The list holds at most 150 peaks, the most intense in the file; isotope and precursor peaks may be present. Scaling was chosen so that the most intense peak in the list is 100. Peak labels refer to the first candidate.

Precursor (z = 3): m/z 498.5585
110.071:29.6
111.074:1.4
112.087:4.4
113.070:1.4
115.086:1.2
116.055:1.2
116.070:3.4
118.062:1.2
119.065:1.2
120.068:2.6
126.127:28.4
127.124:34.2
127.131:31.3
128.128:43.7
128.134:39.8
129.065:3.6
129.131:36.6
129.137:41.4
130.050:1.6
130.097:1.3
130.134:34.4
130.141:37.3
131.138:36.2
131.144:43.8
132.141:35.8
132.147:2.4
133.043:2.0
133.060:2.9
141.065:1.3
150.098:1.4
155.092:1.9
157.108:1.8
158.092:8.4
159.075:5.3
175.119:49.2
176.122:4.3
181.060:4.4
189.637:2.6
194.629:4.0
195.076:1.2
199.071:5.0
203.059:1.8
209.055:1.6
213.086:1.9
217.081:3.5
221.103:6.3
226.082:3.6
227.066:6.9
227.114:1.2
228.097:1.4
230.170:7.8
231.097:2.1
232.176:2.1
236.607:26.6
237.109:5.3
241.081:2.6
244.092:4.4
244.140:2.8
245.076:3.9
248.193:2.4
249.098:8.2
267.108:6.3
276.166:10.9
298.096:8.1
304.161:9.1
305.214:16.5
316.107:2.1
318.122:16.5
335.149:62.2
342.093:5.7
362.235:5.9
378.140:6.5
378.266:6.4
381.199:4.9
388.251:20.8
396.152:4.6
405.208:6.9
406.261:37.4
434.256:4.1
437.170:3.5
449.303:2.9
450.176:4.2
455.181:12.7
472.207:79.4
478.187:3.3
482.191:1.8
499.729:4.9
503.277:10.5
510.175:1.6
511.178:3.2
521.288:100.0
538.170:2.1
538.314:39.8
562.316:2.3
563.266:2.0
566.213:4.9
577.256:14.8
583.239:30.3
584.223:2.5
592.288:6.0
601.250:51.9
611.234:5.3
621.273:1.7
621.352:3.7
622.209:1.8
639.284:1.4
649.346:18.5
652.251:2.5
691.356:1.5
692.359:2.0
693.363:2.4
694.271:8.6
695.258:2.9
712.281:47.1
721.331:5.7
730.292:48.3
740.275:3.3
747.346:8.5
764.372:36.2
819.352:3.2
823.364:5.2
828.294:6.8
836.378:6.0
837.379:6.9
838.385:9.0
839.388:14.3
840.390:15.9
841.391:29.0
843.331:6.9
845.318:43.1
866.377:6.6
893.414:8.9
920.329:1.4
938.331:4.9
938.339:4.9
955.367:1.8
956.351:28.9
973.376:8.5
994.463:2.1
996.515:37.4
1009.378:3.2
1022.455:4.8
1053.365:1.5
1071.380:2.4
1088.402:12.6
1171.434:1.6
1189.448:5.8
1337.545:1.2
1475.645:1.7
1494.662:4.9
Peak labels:
y1: 175.12
y2: 335.15
y3: 472.21
y3²⁺: 236.61
y4: 601.25
y5: 730.29
y6: 845.32
y7: 973.38
y8: 1088.40
b1: 406.26
b2: 521.29
b3: 649.35
b4: 764.37
b5: 893.41
b6: 1022.46
y1-H2O: 157.11
y1-NH3: 158.09
y2-NH3: 318.12
y3-NH3: 455.18
y3-NH3²⁺: 228.10
y4-H2O: 583.24
y4-NH3: 584.22
y5-H2O: 712.28
y6-NH3: 828.29
y7-H2O: 955.37
y7-NH3: 956.35
y7-H2O²⁺: 478.19
y8-NH3: 1071.38
b2-H2O: 503.28
b4-NH3: 747.35
a1: 378.27
a3: 621.35
a6: 994.46
internal-DE-CO: 217.08
internal-DE-H2O: 227.07
internal-DQ: 244.09
internal-DE: 245.08
internal-EH-H2O: 249.10
internal-EH: 267.11
internal-HC(cam): 298.10
internal-EEH-H2O: 378.14
internal-EEH: 396.15
internal-DEEH: 511.18
immonium H: 110.07
immonium R-NH3: 112.09
immonium C(cam): 133.04
whole tag: 305.21
reporter: 126.13
reporter: 127.12
reporter: 127.13
reporter: 128.13
reporter: 128.13
reporter: 129.13
reporter: 129.14
reporter: 130.13
reporter: 130.14
reporter: 131.14
reporter: 131.14
reporter: 132.14
reporter: 132.15
immonium H isotope: 111.07
y1 isotope: 176.12
y3²⁺ isotope: 237.11
Best candidate: (tmtpro)-TDQDEEHC(cam)R 0.99
Elemental formula: C52[13C]7H93N17[15N]2O24S; Precursor error: -0.0 ppm; Matched intensity: 75%

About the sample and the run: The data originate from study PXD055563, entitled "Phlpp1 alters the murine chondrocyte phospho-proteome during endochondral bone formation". Sample from Mus musculus. The sample: material: chondrocytes; extract: total protein (unenriched); fraction: 12. Digested with trypsin. Analysis was carried out on Orbitrap Fusion Lumos.